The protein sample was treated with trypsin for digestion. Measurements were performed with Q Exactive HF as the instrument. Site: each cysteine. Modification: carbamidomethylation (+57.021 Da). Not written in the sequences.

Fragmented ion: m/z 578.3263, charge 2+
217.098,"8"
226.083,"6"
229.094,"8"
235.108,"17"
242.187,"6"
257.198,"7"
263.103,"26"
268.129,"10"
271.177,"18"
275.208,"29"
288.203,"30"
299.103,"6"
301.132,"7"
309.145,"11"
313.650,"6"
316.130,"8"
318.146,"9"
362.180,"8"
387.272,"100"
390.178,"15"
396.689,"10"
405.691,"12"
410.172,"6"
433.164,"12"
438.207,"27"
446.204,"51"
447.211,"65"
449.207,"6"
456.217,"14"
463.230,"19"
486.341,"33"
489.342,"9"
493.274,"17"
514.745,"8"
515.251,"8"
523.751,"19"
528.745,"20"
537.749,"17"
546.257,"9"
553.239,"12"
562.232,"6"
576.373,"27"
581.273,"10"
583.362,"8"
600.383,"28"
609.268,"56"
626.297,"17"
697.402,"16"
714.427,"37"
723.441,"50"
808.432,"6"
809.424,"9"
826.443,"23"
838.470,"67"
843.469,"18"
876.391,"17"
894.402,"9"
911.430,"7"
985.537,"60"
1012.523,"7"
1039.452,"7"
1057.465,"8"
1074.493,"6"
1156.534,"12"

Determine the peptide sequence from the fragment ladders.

Taking the precursor at m/z 578.3263 with its charge of 2+, we get a neutral mass of 1154.638 Da.

y ladder, read from the C-terminal end, beginning with water plus a proton (19.018):
y2 275.208: +256.190 = a mass that would fit K + K
y4 489.342: +214.134 = a mass that would fit L/I + T
y5 576.373: +87.031 = S
y6 723.441: +147.068 = F
y7 838.470: +115.029 = D
y8 985.537: +147.067 = F
From: last y ion; to: whole peptide (MH+); difference: 170.11 = a mass that would fit A + V, or G + L/I

These steps get as far as [gap 170.11]FDFS[gap 214.134][gap 256.190], leaving the gaps open.

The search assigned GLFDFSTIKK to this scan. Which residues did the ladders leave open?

170.11 Da is GL, whose residues add up to 170.106.
214.134 Da is TI, whose residues add up to 214.132.
256.190 Da is KK, whose residues add up to 256.190.
Calculated mass 1154.634 Da; observed 1154.638 Da.

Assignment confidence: 99%
Ions assigned: 257.198 [y2-18]; 275.208 [y2]; 410.172 [int FDF]; 489.342 [y4]; 493.274 [y8^2]; 576.373 [y5]; 723.441 [y6]; 838.470 [y7]; 985.537 [y8]